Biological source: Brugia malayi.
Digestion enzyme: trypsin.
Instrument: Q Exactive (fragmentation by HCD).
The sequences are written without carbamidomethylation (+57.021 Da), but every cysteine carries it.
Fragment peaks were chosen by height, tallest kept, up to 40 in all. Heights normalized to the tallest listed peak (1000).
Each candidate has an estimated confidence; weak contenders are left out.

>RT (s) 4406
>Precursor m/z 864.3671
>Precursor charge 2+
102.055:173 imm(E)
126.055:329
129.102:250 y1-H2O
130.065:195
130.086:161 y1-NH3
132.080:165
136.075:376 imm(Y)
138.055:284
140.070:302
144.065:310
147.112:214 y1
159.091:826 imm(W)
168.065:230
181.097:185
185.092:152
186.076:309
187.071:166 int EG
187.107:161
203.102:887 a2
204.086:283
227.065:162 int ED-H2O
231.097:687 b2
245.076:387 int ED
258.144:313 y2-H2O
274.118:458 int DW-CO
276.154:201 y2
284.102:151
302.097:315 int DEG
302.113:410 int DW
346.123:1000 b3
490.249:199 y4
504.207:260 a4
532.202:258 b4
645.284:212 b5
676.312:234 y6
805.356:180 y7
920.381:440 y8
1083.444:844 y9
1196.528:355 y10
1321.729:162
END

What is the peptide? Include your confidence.
- TEDWLYDEGEDVEK - secure, 99%

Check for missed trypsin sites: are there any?
Zero.